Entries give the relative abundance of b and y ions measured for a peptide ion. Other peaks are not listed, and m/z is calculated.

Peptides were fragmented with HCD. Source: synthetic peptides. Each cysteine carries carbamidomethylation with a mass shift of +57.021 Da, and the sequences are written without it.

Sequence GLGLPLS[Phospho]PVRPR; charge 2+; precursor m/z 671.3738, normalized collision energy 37
171.1128 [28.0][b2]  175.1190 [17.0][y1]  228.1343 [100.0][b3]  272.1717 [45.0][y2]
341.2183 [6.0][b4]  428.2728 [5.0][y3]  438.2711 [4.0][b5]  501.2682 [8.0][y8²⁺]
624.3940 [32.0][y5]  1001.5292 [12.0][y8]  1070.5758 [2.0][b10]

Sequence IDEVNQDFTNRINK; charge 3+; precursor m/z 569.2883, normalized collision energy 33
147.1128 [20.0][y1]  229.1183 [73.0][b2]  261.1557 [26.0][y2]  373.2194 [1.0][y6²⁺]
374.2398 [6.0][y3]  446.7536 [8.0][y7²⁺]  504.2671 [7.0][y8²⁺]  530.3409 [6.0][y4]
568.2964 [12.0][y9²⁺]  625.3178 [72.0][y10²⁺]  644.3839 [13.0][y5]  674.8521 [43.0][y11²⁺]
739.3734 [53.0][y12²⁺]  745.4315 [29.0][y6]  780.3761 [2.0][b13²⁺]  796.8868 [100.0][y13²⁺]
892.4999 [33.0][y7]  1007.5269 [38.0][y8]  1135.5854 [14.0][y9]  1249.6284 [18.0][y10]
1332.6179 [4.0][b11]

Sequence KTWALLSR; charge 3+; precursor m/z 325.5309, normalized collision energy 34
175.1190 [55.0][y1]  188.1212 [2.0][y3²⁺]  230.1499 [5.0][b2]  244.1368 [3.0][b4²⁺]
262.1510 [70.0][y2]  357.2209 [11.0][b6²⁺]  375.2350 [100.0][y3]  416.2292 [2.0][b3]
487.2664 [17.0][b4]  488.3191 [18.0][y4]  559.3562 [2.0][y5]  600.3504 [3.0][b5]

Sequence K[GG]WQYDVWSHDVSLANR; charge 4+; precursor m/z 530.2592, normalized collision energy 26
175.1190 [4.0][y1]  215.1159 [3.0][b2²⁺]  237.1452 [3.0][y4²⁺]  279.1452 [2.0][b3²⁺]
280.6612 [2.0][y5²⁺]  289.1619 [8.0][y2]  360.1990 [35.0][y3]  360.6768 [1.0][b4²⁺]
395.5317 [4.0][y10³⁺]  418.1903 [15.0][b5²⁺]  428.5546 [4.0][y11³⁺]  429.2245 [17.0][b2]
456.2383 [23.0][y8²⁺]  467.7245 [4.0][b6²⁺]  473.2831 [17.0][y4]  499.7543 [31.0][y9²⁺]
521.2513 [5.0][y13³⁺]  557.2831 [31.0][b3]  560.3151 [20.0][y5]  560.7642 [1.0][b7²⁺]
592.7940 [100.0][y10²⁺]  642.3282 [44.0][y11²⁺]  659.3835 [7.0][y6]  699.8417 [43.0][y12²⁺]
720.3464 [7.0][b4]  730.3231 [10.0][b10²⁺]  774.4105 [9.0][y7]  779.8573 [6.0][b11²⁺]
781.3734 [34.0][y13²⁺]  823.3734 [14.0][b12²⁺]  835.3734 [32.0][b5]  845.4026 [2.0][y14²⁺]
879.9153 [2.0][b13²⁺]  911.4694 [4.0][y8]  934.4418 [7.0][b6]  998.5014 [5.0][y9]

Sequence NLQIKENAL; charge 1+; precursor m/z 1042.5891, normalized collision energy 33
228.1343 [24.0][b2]  356.1928 [100.0][b3]  446.2245 [2.0][y4]  469.2769 [20.0][b4]
574.3195 [38.0][y5]  687.4036 [14.0][y6]  726.4145 [26.0][b6]  815.4622 [3.0][y7]
840.4574 [12.0][b7]  911.4945 [10.0][b8]

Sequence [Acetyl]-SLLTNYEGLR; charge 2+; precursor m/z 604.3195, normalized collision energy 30
175.1190 [7.0][y1]  243.1339 [24.0][b2]  288.2030 [2.0][y2]  345.2245 [13.0][y3]
356.2180 [23.0][b3]  426.7141 [2.0][y7²⁺]  457.2657 [11.0][b4]  474.2671 [20.0][y4]
483.2562 [4.0][y8²⁺]  539.7982 [2.0][y9²⁺]  637.3304 [19.0][y5]  734.3719 [5.0][b6]
751.3734 [40.0][y6]  852.4210 [100.0][y7]  965.5051 [20.0][y8]

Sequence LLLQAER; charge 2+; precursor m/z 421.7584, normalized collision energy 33
175.1190 [23.0][y1]  227.1754 [24.0][b2]  304.1616 [3.0][y2]  308.6743 [1.0][y5²⁺]
375.1987 [21.0][y3]  503.2572 [38.0][y4]  616.3413 [100.0][y5]  729.4254 [24.0][y6]

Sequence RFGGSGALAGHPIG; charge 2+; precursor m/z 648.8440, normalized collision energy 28
189.1234 [3.0][y2]  286.1761 [100.0][y3]  409.2194 [1.0][b9²⁺]  423.2350 [4.0][y4]
437.7301 [2.0][b10²⁺]  480.2565 [3.0][y5]  506.2596 [73.0][b11²⁺]  551.2936 [2.0][y6]
554.7859 [18.0][b12²⁺]  611.3280 [47.0][b13²⁺]  633.3104 [2.0][b7]  746.3944 [4.0][b8]
817.4315 [7.0][b9]  874.4530 [33.0][b10]  1011.5119 [84.0][b11]

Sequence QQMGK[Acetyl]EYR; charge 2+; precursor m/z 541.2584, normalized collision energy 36
175.1190 [23.0][y1]  257.1244 [6.0][b2]  319.1689 [3.0][y4²⁺]  338.1823 [52.0][y2]
347.6796 [2.0][y5²⁺]  413.1998 [2.0][y6²⁺]  445.1864 [2.0][b4]  467.2249 [37.0][y3]
637.3304 [15.0][y4]  694.3519 [100.0][y5]  825.3923 [88.0][y6]  953.4509 [7.0][y7]